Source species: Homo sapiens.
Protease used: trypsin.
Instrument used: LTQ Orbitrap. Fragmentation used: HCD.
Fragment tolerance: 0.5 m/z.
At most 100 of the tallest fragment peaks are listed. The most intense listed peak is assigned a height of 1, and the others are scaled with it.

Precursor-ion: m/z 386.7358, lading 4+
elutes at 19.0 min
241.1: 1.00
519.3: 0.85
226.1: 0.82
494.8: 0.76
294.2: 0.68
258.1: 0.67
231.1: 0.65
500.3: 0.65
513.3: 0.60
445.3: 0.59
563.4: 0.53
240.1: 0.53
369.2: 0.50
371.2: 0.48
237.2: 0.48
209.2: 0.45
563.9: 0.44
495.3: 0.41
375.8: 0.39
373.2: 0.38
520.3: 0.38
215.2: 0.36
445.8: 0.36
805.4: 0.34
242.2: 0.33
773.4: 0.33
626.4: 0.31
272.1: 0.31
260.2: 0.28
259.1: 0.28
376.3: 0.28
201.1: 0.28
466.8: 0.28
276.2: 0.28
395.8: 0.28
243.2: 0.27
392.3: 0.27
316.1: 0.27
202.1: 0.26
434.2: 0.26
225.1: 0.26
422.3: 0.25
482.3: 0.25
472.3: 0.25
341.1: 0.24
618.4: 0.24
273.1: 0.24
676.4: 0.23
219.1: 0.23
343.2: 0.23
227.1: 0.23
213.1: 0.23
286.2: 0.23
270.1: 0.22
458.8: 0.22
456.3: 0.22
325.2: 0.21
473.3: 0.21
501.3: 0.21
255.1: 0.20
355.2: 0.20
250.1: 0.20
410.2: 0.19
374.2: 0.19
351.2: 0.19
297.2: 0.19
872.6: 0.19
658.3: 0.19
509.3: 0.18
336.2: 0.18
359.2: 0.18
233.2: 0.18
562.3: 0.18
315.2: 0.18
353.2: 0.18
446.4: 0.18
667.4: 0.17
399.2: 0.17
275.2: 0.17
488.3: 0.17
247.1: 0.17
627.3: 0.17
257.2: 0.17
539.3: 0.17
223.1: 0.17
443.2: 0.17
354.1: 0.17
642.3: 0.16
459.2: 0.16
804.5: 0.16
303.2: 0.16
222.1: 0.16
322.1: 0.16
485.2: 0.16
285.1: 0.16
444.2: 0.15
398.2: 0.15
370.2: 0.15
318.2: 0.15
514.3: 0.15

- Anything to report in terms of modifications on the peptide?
  No modification to report.

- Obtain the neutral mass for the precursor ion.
  Using (m/z − 1.00728) × 4, the mass is 1542.914 Da.

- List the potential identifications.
  - IKELQKGEVPKFK [confident]

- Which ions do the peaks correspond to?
  294.2: y2 +FK
422.3: y3 +K
519.3: y4 +P
618.4: y5 +V
804.5: y7 +GE
513.3: b9^2+
626.4: b11^2+ +PK
371.2: b3 or b6^2+
466.8: y8^2+ or b12^3+
520.3: y4 isotope

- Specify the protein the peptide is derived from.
  Targeting protein for Xklp2 (TPX2, Q9ULW0), residues 555 to 567.

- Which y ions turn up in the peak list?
  y2, y3, y4, y5 and y7.

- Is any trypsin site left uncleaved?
  3, on the C-terminal side of K2, K6 and K11.

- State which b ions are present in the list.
  b9 and b11.